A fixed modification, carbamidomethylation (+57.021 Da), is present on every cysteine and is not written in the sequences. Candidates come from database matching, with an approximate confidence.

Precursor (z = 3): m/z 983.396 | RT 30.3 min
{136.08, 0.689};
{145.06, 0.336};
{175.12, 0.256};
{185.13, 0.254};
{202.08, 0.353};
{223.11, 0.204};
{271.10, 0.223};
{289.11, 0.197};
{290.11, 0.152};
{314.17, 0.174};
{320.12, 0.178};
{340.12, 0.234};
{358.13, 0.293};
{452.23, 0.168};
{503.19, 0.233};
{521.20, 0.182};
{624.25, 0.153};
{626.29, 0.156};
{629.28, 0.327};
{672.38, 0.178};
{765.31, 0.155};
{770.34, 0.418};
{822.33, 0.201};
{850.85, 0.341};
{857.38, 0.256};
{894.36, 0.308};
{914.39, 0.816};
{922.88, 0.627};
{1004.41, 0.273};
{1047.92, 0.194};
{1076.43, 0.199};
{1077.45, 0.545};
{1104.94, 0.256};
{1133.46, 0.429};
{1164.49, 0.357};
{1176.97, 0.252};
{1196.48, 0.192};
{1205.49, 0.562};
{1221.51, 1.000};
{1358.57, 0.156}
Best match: SGGSSYGSGGGSYGSGGGGGGHGSYGSGSSSGGYR, 0.99
Modified residues: none
Molecular formula: C117H166N40O51
Monoisotopic mass: 2947.1626 Da
Bonds covered: 23 of 34
Organism: Homo sapiens
Measured neutral mass: 2947.166 Da
Order not shown by the fragments: S1-G2, S5-G7, G28-S29, S30-Y34
Ions assigned:
immonium Y	136.08
b2	145.06
y1	175.12
b3	202.08
b4-18	271.10
b4	289.11
b5-18	358.13
b6-18	521.20
y6	626.29
y17^2	765.31
y8	770.34
y19^2	822.33
y20^2	850.85
y9	857.38
y21^2	894.36
y10	914.39
y22^2	922.88
y23^2	1004.41
y24^2	1047.92
y25^2	1076.43
y11	1077.45
y26^2	1104.94
y27^2	1133.46
y12	1164.49
y28^2	1176.97
y29-18^2	1196.48
y13	1221.51
y14	1358.57

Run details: Taxon: Homo sapiens. Sample details: material: breast tumour tissue (FFPE) spiked with super-SILAC mix. Fragment ions were generated by HCD.